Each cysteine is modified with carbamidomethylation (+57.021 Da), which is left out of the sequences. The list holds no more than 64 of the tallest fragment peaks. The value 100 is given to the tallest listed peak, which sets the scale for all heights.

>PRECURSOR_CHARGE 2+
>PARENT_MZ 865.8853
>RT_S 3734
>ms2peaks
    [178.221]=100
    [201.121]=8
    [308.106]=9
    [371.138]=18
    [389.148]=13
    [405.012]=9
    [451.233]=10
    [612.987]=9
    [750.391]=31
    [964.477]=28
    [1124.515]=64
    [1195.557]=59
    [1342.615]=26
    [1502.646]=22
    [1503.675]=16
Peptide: EVCFACVDGK[GG]EFR (confidence 0.99)
Modifications: a diglycine remnant of ubiquitin on K10
Molecular formula: C73H111N21O24S2
Monoisotopic mass: 1729.7552 Da
Precursor mass error: +0.5 ppm
Backbone bonds with an ion: 7 of 12
Protein match: Clathrin heavy chain 1 (CLTC, Q00610)
Organism: Homo sapiens
Ion assignments: 451.233 [y(3)], 750.391 [y(5)], 964.477 [y(7)], 1124.515 [y(8)], 1195.557 [y(9)], 1342.615 [y(10)], 1502.646 [y(11)], 389.148 [b(3)], 371.138 [b(3)-H2O], 201.121 [a(2)], 308.106 [int. CF]

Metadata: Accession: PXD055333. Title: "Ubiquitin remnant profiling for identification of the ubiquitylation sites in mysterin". Organism of origin: Homo sapiens. Sample details: strain: HEK293T; material: cells; genotype: mysterin wild type overexpression; extract: K-ε-GG ubiquitin remnant peptide enrichment. The peptides come from proteins digested with trypsin. The instrument was Orbitrap Fusion Lumos, and the fragmentation method was HCD.